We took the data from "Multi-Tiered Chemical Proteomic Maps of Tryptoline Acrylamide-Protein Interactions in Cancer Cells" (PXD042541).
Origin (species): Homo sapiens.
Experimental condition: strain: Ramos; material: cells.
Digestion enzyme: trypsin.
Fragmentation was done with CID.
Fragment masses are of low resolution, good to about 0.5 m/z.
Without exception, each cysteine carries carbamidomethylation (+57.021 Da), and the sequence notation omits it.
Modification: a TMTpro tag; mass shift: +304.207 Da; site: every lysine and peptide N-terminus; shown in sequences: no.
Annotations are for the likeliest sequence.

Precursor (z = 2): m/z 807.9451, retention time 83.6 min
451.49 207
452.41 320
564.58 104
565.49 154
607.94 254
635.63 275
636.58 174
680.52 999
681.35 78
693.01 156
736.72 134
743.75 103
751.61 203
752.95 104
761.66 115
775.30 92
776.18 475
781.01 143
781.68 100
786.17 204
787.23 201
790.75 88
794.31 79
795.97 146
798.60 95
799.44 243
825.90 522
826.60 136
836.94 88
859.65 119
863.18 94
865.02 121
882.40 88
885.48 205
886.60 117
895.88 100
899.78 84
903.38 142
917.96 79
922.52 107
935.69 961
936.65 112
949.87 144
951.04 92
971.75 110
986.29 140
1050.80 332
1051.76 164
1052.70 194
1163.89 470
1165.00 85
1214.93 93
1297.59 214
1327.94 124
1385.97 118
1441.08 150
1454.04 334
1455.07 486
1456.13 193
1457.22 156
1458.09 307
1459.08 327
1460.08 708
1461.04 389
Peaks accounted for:
680.52  b3
935.69  y7
1163.89  y9
1050.80  y8
452.41  b1
565.49  b2
1441.08  b9
1327.94  b8
936.65  y7 13C
564.58  y4
781.68  a4
1165.00  y9 13C
681.35  b3 13C
Interpretation: FIDEQNYILR [0.99]
Modified residues: only the fixed ones
Chemical formula: C68[13C]7H116N16[15N]2O21
Calculated mass: 1613.8738 Da
Matched intensity: 29%
Protein: PAX-interacting protein 1 (PAXIP1, Q6ZW49)
Location: 939-948
Species: Homo sapiens
Neutral mass: 1613.876 Da